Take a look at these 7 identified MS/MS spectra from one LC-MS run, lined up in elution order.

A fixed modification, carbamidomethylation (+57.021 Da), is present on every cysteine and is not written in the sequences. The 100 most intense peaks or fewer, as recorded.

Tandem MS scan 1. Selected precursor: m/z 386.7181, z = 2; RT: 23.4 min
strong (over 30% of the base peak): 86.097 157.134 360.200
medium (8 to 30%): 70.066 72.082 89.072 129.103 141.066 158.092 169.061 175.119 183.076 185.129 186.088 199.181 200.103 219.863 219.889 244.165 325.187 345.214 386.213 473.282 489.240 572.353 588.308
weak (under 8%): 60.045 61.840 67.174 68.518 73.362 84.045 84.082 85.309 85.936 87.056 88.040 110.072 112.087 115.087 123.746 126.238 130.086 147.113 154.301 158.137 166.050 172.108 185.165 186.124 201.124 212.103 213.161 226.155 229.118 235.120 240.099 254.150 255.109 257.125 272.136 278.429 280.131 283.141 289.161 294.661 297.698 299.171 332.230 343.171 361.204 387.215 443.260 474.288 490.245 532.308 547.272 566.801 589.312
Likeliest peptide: AIVEANR
Chance of being right: 0.95
Matched intensity: 56%
Identified fragments: imm(V) = 72.082; imm(E-H2O) = 84.045; imm(L/I) = 86.097; imm(N) = 87.056; imm(R-NH3) = 112.087; a2 = 157.134; y1-NH3 = 158.092; a2 13C = 158.137; y1 = 175.119; b2 = 185.129; IV-CO internal = 185.165; AN internal = 186.088; VE-CO internal = 201.124; IV internal = 213.161; VE internal = 229.118; y2-NH3 = 272.136; y2 = 289.161; y5++ = 294.661; y3-NH3 = 343.171; y3 = 360.200; y3 13C = 361.204; y4 = 489.240; y4 13C = 490.245; y5 = 588.308; y5 13C = 589.312

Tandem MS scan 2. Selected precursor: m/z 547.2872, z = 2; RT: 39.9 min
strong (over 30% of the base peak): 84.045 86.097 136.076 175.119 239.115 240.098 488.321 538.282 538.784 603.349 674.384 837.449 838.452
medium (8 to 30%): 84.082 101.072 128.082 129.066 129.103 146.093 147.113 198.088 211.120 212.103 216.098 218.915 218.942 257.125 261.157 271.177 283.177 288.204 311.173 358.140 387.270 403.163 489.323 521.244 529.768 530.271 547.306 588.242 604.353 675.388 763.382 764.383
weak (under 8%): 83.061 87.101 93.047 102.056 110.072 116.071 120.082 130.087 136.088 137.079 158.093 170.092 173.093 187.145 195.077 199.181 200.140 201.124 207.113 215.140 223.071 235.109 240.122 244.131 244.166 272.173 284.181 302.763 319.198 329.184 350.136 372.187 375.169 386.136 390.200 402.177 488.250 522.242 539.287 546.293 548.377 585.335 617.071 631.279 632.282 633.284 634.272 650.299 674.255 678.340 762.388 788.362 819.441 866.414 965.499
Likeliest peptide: QQYADTVLR
Chance of being right: 0.99
Matched intensity: 64%
Identified fragments: imm(Q-NH3) = 84.045; imm(L/I) = 86.097; imm(L/I) 13C = 87.101; a1 = 101.072; imm(Y) = 136.076; imm(Y) 13C = 137.079; y1-NH3 = 158.093; y1 = 175.119; TV internal = 201.124; YA-CO internal = 207.113; YA internal = 235.109; b2-H2O = 239.115; b2-NH3 = 240.098; b2 = 257.125; y2-NH3 = 271.177; y2 = 288.204; y6-NH3++ = 329.184; YAD internal = 350.136; y3 = 387.270; b3-H2O = 402.177; b3-NH3 = 403.163; y4 = 488.321; y4 13C = 489.323; prec-H2O++ = 538.282; prec-H2O++ 13C = 538.784; prec-H2O++ 13C2 = 539.287; y5-H2O = 585.335; b5-H2O = 588.242; y5 = 603.349; y5 13C = 604.353; y6 = 674.384; y6 13C = 675.388; b7-H2O = 788.362; y7-H2O = 819.441; y7 = 837.449; y7 13C = 838.452; y8 = 965.499

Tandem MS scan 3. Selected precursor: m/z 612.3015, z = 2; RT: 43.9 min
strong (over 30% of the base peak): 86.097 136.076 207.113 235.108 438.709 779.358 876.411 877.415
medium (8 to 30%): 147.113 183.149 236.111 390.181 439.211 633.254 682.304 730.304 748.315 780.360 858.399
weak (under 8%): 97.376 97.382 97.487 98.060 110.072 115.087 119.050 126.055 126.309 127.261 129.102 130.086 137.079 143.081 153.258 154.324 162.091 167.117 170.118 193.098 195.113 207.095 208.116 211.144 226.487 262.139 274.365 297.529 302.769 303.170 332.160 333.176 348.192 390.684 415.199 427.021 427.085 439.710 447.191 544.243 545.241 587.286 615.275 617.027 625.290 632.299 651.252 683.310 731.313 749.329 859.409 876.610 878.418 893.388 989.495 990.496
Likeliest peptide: YALPPGYEADK
Chance of being right: 0.99
Matched intensity: 87%
Identified fragments: imm(L/I) = 86.097; y1-H2O = 129.102; y1-NH3 = 130.086; imm(Y) = 136.076; imm(Y) 13C = 137.079; y1 = 147.113; PP-CO internal = 167.117; LP-CO internal = 183.149; PP internal = 195.113; a2 = 207.113; a2 13C = 208.116; LP internal = 211.144; b2 = 235.108; b2 13C = 236.111; y2 = 262.139; y3 = 333.176; b3 = 348.192; y7++ = 390.181; y7++ 13C = 390.684; PPGY internal = 415.199; y8++ = 438.709; y8++ 13C = 439.211; y8++ 13C2 = 439.710; PGYE internal = 447.191; PPGYE internal = 544.243; PPGYE internal 13C = 545.241; PPGYEA internal = 615.275; PGYEAD internal = 633.254; y6 = 682.304; y6 13C = 683.310; y7 = 779.358; y7 13C = 780.360; y8-H2O = 858.399; y8-H2O 13C = 859.409; y8 = 876.411; y8 13C = 877.415; y8 13C2 = 878.418; y9 = 989.495; y9 13C = 990.496

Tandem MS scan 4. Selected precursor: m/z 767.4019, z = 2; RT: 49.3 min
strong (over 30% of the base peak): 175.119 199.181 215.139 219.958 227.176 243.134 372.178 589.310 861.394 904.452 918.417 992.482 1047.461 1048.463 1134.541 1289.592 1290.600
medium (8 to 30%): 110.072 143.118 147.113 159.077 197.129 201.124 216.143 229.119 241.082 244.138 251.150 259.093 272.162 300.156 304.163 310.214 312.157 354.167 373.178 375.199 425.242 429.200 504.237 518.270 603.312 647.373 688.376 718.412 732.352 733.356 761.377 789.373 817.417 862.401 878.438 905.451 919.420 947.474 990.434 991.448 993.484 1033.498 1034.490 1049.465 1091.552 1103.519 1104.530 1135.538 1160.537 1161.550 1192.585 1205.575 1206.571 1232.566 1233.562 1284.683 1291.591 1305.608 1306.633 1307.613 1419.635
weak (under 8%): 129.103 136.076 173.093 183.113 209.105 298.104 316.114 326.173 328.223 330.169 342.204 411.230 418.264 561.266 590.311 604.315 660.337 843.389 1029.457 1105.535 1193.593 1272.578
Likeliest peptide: LDLTVNCAGTATAVK
Chance of being right: 0.90
Matched intensity: 13%
Identified fragments: y1-H2O = 129.103; y1 = 147.113; a2 = 201.124; b2 = 229.119; b3 = 342.204; y4 = 418.264; b4-H2O = 425.242; y7 = 647.373; y8 = 718.412; y9 = 878.438; y10 = 992.482; y10 13C = 993.484; y11 = 1091.552; y12 = 1192.585; y12 13C = 1193.593
Probably mixed in: LLTATESEVATQNR, 2+, precursor 766.90. Ions: y1 = 175.119; b2 = 227.176; b3 = 328.223; y4 = 518.270; y5 = 589.310; y6 = 688.376; y7 = 817.417; y8 = 904.452; y9 = 1033.498; y10 = 1134.541; y11 = 1205.575; y12 = 1306.633

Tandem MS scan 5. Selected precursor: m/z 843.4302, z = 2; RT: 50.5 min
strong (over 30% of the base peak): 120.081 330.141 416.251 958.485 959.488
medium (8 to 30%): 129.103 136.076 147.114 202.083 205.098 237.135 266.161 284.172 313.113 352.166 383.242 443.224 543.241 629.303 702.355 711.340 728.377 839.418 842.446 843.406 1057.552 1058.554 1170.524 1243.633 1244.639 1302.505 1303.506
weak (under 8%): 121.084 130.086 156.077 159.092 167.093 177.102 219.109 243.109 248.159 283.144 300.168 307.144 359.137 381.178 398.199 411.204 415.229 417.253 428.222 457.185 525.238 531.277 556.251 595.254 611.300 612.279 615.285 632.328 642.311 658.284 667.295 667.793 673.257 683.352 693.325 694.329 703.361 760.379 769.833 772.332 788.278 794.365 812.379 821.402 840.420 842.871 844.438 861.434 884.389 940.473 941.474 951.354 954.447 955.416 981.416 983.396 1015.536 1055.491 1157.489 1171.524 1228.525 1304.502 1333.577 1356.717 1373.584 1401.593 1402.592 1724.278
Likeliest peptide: SNQIWVPTGATDPATK
Chance of being right: 0.99
Matched intensity: 54%
Identified fragments: y1-H2O = 129.103; y1-NH3 = 130.086; y1 = 147.114; imm(W) = 159.092; b2 = 202.083; NQ internal = 243.109; y2 = 248.159; IW internal = 300.168; b3-NH3 = 313.113; b3 = 330.141; a4 = 415.229; y4 = 416.251; y4 13C = 417.253; b4 = 443.224; y5 = 531.277; PTGATD internal = 543.241; b5-H2O = 611.300; b5-NH3 = 612.279; b5 = 629.303; y6 = 632.328; b6-NH3 = 711.340; b6 = 728.377; y8 = 760.379; y9 = 861.434; y10-H2O = 940.473; y10-H2O 13C = 941.474; y10 = 958.485; y10 13C = 959.488; y11 = 1057.552; y11 13C = 1058.554; y12 = 1243.633; y12 13C = 1244.639; y13 = 1356.717
Probably mixed in: GGPM(+15.99)VAGTDGNDFEFR, 2+, precursor 843.37. Ions: b4 = 359.137; y7 = 884.389; y10 = 1157.489; y11 = 1228.525

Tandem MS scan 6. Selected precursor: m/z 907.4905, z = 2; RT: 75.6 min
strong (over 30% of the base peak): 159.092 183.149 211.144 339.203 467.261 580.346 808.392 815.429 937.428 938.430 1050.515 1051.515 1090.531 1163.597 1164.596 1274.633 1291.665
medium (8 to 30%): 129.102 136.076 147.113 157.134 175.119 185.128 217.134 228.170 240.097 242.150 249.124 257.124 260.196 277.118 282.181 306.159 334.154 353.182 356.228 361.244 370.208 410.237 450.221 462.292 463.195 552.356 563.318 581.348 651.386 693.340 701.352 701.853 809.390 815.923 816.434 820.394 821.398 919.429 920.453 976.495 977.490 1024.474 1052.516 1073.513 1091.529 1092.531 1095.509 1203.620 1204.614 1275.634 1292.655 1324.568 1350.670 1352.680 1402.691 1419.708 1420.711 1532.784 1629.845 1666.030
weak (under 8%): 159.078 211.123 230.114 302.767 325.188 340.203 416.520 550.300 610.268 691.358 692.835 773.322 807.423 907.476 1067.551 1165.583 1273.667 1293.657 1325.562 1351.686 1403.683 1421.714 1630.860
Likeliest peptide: ALPLQQLIEDCATTLK
Chance of being right: 0.99
Matched intensity: 63%
Identified fragments: y1-H2O = 129.102; y1 = 147.113; a2 = 157.134; LP-CO internal = 183.149; b2 = 185.128; LP internal = 211.144; LQ internal = 242.150; QQ internal = 257.124; y2 = 260.196; b3 = 282.181; PLQ internal = 339.203; PLQ internal 13C = 340.203; y3 = 361.244; LQQ internal = 370.208; y4 = 462.292; PLQQ internal = 467.261; PLQQL internal = 580.346; PLQQL internal 13C = 581.348; b6 = 651.386; y12-H2O++ = 701.352; y12-H2O++ 13C = 701.853; y7 = 808.392; y7 13C = 809.390; y14++ = 815.429; y8-H2O = 919.429; y8 = 937.428; y8 13C = 938.430; y9 = 1050.515; y9 13C = 1051.515; y9 13C2 = 1052.516; y10 = 1163.597; y10 13C = 1164.596; y11-NH3 = 1274.633; y11-NH3 13C = 1275.634; y11 = 1291.665; b12 = 1352.680; y12-NH3 = 1402.691; y12-NH3 13C = 1403.683; y12 = 1419.708; y12 13C = 1420.711; y12 13C2 = 1421.714; y13 = 1532.784; y14 = 1629.845; y14 13C = 1630.860

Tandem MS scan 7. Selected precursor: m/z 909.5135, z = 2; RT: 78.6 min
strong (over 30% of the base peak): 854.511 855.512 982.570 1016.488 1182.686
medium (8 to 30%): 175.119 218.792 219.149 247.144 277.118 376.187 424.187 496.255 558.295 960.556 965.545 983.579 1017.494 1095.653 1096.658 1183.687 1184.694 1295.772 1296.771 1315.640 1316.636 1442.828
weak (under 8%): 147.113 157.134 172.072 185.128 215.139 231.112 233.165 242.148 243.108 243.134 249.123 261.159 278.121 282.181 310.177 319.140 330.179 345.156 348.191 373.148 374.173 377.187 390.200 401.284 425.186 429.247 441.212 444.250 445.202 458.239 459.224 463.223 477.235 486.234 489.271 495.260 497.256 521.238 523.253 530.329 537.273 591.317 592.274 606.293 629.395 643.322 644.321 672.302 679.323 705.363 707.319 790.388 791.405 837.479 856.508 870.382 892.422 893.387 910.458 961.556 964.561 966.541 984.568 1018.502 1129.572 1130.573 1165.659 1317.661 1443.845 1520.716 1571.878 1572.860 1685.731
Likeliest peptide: VFEFLSLQPQVELLR
Chance of being right: 0.99
Matched intensity: 66%
Identified fragments: y1 = 175.119; EL-CO internal = 215.139; a2 = 219.149; FL-CO internal = 233.165; LQ internal = 242.148; EL internal = 243.134; b2 = 247.144; FE-CO internal = 249.123; FL internal = 261.159; FE internal = 277.118; FE internal 13C = 278.121; a3 = 348.191; b3 = 376.187; b3 13C = 377.187; EFL internal = 390.200; y3 = 401.284; FEF internal = 424.187; EFLS internal = 477.235; a4 = 495.260; b4 = 523.253; y4 = 530.329; FEFL internal = 537.273; y5 = 629.395; b6-H2O = 705.363; y7-NH3 = 837.479; y7 = 854.511; y7 13C = 855.512; y7 13C2 = 856.508; y8-H2O = 964.561; y8-NH3 = 965.545; y8-NH3 13C = 966.541; y8 = 982.570; y8 13C = 983.579; y9 = 1095.653; y9 13C = 1096.658; y10-NH3 = 1165.659; y10 = 1182.686; y10 13C = 1183.687; y10 13C2 = 1184.694; y11 = 1295.772; y11 13C = 1296.771; y12 = 1442.828; y13 = 1571.878
Probably mixed in: LANGFGEIPEFFWYK, 2+, precursor 909.45. Ions: y1 = 147.113; b2 = 185.128; y2 = 310.177; y3 = 496.255; y4 = 643.322; y5 = 790.388; y7 = 1016.488; y8 = 1129.572; y10 = 1315.640

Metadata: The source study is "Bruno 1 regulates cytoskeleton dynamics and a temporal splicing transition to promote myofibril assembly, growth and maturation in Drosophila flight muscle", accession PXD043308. The analysed material came from Drosophila melanogaster. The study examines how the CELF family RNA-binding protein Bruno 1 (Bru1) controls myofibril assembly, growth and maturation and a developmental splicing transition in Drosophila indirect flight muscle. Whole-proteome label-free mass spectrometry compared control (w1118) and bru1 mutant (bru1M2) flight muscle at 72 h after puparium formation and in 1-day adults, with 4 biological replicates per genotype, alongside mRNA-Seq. Recorded for this sample: material: flight muscle. Digestion of the proteins employed trypsin. Instrument: Q Exactive HF (fragmentation by HCD).